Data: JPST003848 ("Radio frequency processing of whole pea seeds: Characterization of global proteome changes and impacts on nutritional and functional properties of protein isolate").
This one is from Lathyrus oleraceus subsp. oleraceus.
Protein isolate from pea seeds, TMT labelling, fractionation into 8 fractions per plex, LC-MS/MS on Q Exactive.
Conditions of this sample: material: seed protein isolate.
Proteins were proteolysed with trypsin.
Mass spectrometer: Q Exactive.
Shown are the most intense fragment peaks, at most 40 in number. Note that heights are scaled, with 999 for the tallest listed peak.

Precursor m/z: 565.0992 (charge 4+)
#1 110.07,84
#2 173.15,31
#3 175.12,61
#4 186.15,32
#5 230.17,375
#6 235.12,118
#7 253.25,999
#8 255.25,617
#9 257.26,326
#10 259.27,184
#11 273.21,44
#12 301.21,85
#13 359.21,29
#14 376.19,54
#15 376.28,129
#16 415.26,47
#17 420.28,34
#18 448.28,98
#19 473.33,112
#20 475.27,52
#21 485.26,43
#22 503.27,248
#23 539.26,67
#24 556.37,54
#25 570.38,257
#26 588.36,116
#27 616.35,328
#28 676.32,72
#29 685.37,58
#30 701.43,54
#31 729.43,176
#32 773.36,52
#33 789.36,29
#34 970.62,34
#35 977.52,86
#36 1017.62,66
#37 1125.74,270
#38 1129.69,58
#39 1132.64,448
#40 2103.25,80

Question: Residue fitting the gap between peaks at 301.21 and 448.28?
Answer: Taking the difference yields 147.07, in agreement with phenylalanine (F), residue mass 147.07.

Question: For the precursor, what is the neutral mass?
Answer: 2256.368 Da, obtained as 4 × (m/z − 1.00728).

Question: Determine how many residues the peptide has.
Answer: 12 residues long.

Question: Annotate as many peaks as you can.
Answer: y1 +K(+229.16) 376.28 | y2 +P 473.33 | y3 +P 570.38 | y6 +PTK(+229.16) 1125.74 | b1 +(+229.16)-A 301.21 | b2 +F 448.28 | b5 +PK(+229.16)D 1017.62 | b6 +D 1132.64 | a1 273.21 | a2 420.28 | internal PTK(+229.16) 556.37 | internal PK(+229.16)DD 685.37 | intact tag 230.17

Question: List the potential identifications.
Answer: (+229.16)-AFPK(+229.16)DDPTK(+229.16)PPK(+229.16) (confidence 99%)

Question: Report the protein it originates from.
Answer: 60S ribosomal protein L3 (KIW84_065169, A0A9D4WFY5, Pisum sativum), residues 31 to 42.

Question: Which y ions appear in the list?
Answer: y1, y2, y3 and y6.

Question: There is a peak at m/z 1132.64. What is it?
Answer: m/z 1132.64: b6, the first 6 residues (AFPKDD), charge 1+.